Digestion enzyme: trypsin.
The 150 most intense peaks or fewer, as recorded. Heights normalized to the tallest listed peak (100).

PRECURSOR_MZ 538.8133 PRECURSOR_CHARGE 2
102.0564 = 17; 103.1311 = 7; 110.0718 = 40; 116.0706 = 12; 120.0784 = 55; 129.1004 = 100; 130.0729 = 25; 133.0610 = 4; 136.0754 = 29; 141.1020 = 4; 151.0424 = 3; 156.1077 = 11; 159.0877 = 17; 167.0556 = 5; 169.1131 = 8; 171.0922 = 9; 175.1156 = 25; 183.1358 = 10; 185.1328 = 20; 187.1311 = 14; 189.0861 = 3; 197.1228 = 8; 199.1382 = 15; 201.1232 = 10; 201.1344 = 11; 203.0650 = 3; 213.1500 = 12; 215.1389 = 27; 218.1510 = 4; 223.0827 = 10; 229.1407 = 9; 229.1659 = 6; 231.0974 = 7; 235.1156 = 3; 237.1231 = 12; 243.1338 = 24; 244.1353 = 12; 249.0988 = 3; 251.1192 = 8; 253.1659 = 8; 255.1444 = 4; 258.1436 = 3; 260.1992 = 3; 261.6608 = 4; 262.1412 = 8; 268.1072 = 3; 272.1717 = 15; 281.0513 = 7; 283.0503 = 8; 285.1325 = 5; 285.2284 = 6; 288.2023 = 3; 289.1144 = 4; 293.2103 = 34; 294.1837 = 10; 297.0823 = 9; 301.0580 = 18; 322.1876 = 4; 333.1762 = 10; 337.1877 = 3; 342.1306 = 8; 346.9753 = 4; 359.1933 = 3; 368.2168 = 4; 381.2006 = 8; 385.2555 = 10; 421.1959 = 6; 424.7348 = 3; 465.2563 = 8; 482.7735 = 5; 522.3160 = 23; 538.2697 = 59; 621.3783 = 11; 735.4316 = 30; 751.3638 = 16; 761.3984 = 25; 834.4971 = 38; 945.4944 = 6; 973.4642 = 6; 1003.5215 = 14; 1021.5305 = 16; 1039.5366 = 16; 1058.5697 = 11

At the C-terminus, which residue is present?
Arginine [R].

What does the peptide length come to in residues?
Its length is 9 residues.

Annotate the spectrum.
m/z 175.1156: y1
m/z 272.1717: y2
m/z 385.2555: y3
m/z 522.3160: y4
m/z 261.6608: y4 2+
m/z 621.3783: y5
m/z 735.4316: y6
m/z 368.2168: y6 2+
m/z 834.4971: y7
m/z 243.1338: b2
m/z 255.1444: y2-NH3
m/z 215.1389: a2
m/z 102.0564: E immonium
m/z 110.0718: H immonium

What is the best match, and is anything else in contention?
LEVNVHLPR, high

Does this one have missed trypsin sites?
There are none.

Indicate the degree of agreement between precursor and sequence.
The calculated m/z comes out at 538.8142, for an error of -1.7 ppm.

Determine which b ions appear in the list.
b2.

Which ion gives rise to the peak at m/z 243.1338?
At m/z 243.1338: b2, corresponding to the first 2 residues (LE), charge 1+.